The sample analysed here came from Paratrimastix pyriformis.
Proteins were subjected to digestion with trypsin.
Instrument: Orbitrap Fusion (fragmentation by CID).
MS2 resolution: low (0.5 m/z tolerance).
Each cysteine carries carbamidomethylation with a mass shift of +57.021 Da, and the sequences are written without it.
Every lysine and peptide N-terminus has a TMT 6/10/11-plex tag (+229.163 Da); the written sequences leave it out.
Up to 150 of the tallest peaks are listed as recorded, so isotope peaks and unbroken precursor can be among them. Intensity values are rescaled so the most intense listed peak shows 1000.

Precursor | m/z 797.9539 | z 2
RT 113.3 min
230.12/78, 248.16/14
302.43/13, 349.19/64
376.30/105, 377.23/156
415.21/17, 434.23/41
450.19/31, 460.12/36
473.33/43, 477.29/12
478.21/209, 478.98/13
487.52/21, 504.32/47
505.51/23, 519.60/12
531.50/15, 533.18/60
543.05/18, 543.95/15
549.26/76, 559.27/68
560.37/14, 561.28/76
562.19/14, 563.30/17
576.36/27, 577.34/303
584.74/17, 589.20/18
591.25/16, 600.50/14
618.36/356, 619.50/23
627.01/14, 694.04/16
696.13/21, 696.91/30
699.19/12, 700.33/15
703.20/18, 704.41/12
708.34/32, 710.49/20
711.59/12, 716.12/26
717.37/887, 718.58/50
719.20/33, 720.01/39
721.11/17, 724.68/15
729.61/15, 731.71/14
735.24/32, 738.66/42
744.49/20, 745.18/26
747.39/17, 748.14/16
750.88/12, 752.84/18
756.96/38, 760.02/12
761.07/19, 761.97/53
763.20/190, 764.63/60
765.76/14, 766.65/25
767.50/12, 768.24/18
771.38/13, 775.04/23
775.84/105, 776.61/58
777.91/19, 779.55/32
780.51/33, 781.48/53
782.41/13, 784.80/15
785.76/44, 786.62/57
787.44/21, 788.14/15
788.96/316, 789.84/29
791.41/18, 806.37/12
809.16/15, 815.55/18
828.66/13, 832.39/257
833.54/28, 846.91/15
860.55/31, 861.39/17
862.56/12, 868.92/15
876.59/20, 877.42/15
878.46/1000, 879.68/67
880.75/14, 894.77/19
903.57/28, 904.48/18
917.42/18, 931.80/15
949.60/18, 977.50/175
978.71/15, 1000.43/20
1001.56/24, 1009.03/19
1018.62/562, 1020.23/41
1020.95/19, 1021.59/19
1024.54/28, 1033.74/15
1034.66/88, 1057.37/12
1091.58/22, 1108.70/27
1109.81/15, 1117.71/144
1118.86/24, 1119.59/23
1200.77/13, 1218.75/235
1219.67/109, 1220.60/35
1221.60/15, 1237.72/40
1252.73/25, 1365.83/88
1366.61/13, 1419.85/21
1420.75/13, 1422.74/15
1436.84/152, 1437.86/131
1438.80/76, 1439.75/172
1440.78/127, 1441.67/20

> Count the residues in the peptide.
10 residues long.

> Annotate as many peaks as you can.
376.30 y1 +K | 504.32 y2 +Q | 561.28 y3 +G | 618.36 y4 +G | 717.37 y5 +V | 832.39 y6 +D | 1018.62 y7 +W | 1117.71 y8 +V | 1218.75 y9 +T | 377.23 b1 +F | 478.21 b2 +T | 577.34 b3 +V | 763.20 b4 +W | 878.46 b5 +D | 977.50 b6 +V | 1034.66 b7 +G | 1091.58 b8 +G | 1001.56 y7-NH3 | 860.55 b5-H2O | 349.19 a1 | 450.19 a2 | 549.26 a3 | 788.96 parent-H2O 2+ | 562.19 y3 13C | 619.50 y4 13C | 833.54 y6 13C | 861.39 b5-H2O 13C | 1118.86 y8 13C

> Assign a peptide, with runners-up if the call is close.
1. FTVWDVGGQK - very strong, 99%

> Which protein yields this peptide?
ADP-ribosylation factor 1 (PAPYR_5603, A0ABQ8UMD0), residues 63 to 72.

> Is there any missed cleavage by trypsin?
No missed cleavages.

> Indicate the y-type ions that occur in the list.
y1, y2, y3, y4, y5, y6, y7, y8 and y9.